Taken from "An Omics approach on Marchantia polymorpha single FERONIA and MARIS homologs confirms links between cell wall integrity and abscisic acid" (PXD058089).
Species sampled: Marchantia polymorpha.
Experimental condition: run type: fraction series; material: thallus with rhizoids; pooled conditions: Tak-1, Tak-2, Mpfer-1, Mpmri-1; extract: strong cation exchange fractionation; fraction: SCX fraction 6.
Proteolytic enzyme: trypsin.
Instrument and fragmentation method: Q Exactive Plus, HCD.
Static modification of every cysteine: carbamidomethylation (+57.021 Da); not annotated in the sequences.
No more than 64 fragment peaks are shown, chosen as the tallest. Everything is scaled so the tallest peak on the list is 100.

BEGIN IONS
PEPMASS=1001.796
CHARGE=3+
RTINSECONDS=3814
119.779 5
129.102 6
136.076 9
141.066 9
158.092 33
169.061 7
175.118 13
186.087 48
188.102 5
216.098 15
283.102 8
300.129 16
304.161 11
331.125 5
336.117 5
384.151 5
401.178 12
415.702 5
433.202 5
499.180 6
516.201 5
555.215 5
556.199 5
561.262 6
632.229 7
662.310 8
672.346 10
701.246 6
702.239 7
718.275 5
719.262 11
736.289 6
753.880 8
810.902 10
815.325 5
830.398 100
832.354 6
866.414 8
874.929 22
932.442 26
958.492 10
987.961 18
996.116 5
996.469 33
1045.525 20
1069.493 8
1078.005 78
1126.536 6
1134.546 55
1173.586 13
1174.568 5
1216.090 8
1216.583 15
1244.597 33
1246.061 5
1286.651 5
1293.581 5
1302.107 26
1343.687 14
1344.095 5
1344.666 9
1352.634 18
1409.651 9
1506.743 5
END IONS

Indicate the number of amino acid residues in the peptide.
Residues: 26.

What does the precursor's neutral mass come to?
Multiplying (m/z − 1.00728) by 3 gives a neutral mass of 3002.366 Da.

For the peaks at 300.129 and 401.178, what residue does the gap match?
The step is 101.049; threonine (T) has residue mass 101.048 and matches it.

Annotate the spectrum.
175.12  y1 +R
304.16  y2 +E
433.20  y3 +E
561.26  y4 +Q
662.31  y5 +T
830.40  y7 +PA
415.70  y7^2+
958.49  y8 +K
1045.53  y9 +S
1173.59  y10 +Q
1343.69  y12 +GL
672.35  y12^2+
1506.74  y13 +Y
753.88  y13^2+
810.90  y14^2+ +N
874.93  y15^2+ +Q
932.44  y16^2+ +D
996.47  y17^2+ +Q
1078.01  y18^2+ +Y
1134.55  y19^2+ +L
1244.60  y21^2+ +GY
1302.11  y22^2+ +N(deam)
1352.63  y23^2+ +T
1409.65  y24^2+ +N
186.09  b2 +NA
300.13  b3 +N
401.18  b4 +T
516.20  b5 +N(deam)
736.29  b7 +GY
866.41  y15-NH3^2+
987.96  y17-NH3^2+
1069.49  y18-NH3^2+
1293.58  y22-NH3^2+
169.06  b2-NH3
283.10  b3-NH3
384.15  b4-NH3
499.18  b5-NH3
555.22  b6-H2O
556.20  b6-NH3
718.28  b7-H2O
719.26  b7-NH3
158.09  a2
996.12  parent-NH3^3+
188.10  internal-NT-CO
216.10  internal-NT
331.13  internal-NTN(deam)
336.12  internal-N(deam)GY
136.08  imm(Y)

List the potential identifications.
NANTN(deam)GYLYQDQNYGLQSKPATQEER - 0.99

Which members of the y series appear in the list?
y1, y2, y3, y4, y5, y7, y8, y9, y10, y12, y13, y14, y15, y16, y17, y18, y19, y21, y22, y23 and y24.